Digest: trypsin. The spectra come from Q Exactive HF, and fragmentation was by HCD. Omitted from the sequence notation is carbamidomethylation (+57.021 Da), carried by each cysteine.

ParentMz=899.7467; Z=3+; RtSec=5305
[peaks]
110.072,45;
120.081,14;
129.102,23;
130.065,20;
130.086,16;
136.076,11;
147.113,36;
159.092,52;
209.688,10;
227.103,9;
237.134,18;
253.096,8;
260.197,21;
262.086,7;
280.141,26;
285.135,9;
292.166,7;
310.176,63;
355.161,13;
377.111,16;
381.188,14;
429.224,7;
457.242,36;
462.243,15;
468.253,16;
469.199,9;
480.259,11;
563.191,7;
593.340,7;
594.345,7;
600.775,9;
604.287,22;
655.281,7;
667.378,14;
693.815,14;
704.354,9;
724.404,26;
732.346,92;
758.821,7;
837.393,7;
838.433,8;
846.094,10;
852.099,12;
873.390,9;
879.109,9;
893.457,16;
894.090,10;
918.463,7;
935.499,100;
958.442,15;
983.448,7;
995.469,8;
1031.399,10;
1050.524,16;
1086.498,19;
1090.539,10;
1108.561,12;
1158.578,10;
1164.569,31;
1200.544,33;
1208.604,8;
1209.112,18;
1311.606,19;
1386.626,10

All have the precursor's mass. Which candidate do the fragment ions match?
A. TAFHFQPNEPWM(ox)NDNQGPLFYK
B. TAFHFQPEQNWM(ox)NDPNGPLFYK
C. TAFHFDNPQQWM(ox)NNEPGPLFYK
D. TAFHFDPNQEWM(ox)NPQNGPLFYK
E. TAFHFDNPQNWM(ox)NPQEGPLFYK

Candidate B: TAFHFQPEQNWM(ox)NDPNGPLFYK.

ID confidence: secure
Fragment annotation: imm H at 110.072; imm F at 120.081; y1-H2O at 129.102; y1-NH3 at 130.086; imm Y at 136.076; y1 at 147.113; imm W at 159.092; PE internal at 227.103; M(ox)N internal at 262.086; FH internal at 285.135; a3 at 292.166; y2 at 310.176; QPE internal at 355.161; M(ox)ND internal at 377.111; y3 at 457.242; y8²⁺ at 468.253; WM(ox)ND internal at 563.191; b10²⁺ at 600.775; b5 at 604.287; PEQNW internal at 655.281; y5 at 667.378; b11²⁺ at 693.815; a6 at 704.354; y6 at 724.404; b6 at 732.346; b12-NH3²⁺ at 758.821; y8 at 935.499; b8 at 958.442; y16²⁺ at 983.448; y9 at 1050.524; b9 at 1086.498; y10 at 1164.569; b10 at 1200.544; y11 at 1311.606; b11 at 1386.626